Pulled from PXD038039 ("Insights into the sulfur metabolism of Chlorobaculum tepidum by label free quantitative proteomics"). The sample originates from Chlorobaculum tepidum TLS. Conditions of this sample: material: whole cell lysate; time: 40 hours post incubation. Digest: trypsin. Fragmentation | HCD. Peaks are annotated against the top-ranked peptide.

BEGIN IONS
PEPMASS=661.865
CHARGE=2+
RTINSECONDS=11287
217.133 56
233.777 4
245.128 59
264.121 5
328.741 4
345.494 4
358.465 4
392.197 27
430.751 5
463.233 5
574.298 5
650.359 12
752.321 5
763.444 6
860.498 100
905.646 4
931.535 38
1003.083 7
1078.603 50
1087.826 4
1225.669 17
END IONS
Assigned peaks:
- y(6), 650.359
- y(7) +L, 763.444
- y(8) +P, 860.498
- y(8)++, 430.751
- y(9) +A, 931.535
- y(10) +F, 1078.603
- y(11) +F, 1225.669
- b(2) +PF, 245.128
- b(3) +F, 392.197
- b(4) +A, 463.233
- a(2), 217.133
Best hit: PFFAPLSGAFIR [confident]
Mods: none
Calculated monoisotopic mass: 1321.7183 Da
Bond coverage: 6 of 11
Source protein: CinA-like protein (CT2029, Q8KAX2)
Protein positions: 170-181
Specificity: one end was not made by the enzyme
Residues whose order the peaks leave open: S7-R12